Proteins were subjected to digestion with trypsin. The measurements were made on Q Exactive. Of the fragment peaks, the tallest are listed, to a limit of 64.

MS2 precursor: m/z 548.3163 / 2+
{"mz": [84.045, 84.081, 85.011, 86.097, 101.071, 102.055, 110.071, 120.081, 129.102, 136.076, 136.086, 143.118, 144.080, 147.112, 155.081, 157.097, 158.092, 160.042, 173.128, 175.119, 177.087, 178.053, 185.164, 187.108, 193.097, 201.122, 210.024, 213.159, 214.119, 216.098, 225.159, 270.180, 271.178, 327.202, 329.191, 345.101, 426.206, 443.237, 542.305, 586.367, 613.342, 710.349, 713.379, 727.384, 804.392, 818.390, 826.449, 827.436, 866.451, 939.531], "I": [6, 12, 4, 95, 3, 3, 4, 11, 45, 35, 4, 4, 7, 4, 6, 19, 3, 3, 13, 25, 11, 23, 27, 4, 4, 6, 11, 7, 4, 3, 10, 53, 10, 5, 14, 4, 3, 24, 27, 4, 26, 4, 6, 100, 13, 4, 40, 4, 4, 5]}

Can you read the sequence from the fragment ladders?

Taking the precursor at m/z 548.3163 with its charge of 2+, we get a neutral mass of 1094.618 Da.

y ladder from the C-terminus, baseline water + proton = 19.018:
y1 175.119: +156.101 = R
y3 329.191: +154.072 = a mass that would fit G + P
y4 443.237: +114.046 = N
y5 542.305: +99.068 = V
y6 613.342: +71.037 = A
y7 727.384: +114.042 = N
y8 826.449: +99.065 = V
y9 939.531: +113.082 = L/I
End of the y ladder to MH+: 156.09 = a mass that would fit R, or G + V

b series, reading in from the N-terminus, initial value a proton (1.007):
b? 157.097: +156.090 = a mass that would fit R, or G + V
b? 270.180: +113.083 = L/I

Putting the steps together: <gap 156.090>LVNAVN<gap 154.072>R. This is not a full sequence. L is written for L/I.

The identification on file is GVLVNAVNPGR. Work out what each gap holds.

156.090 Da is GV, whose residues add up to 156.090.
154.072 Da is PG, whose residues add up to 154.074.
Its calculated mass is 1094.620 Da, and the precursor gives 1094.618.

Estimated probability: 99%
Fragment assignments:
| m/z | ion |
|---|---|
| 175.12 | y1 |
| 329.19 | y3 |
| 443.24 | y4 |
| 542.31 | y5 |
| 613.34 | y6 |
| 727.38 | y7 |
| 826.45 | y8 |
| 939.53 | y9 |
| 157.10 | b2 |
| 270.18 | b3 |
| 158.09 | y1-NH3 |
| 426.21 | y4-NH3 |
| 710.35 | y7-NH3 |
| 129.10 | a2 |
| 155.08 | internal PG |
| 185.16 | internal VL-CO |
| 213.16 | internal VL |
| 214.12 | internal VN |
| 327.20 | internal LVN |
| 86.10 | imm L/I |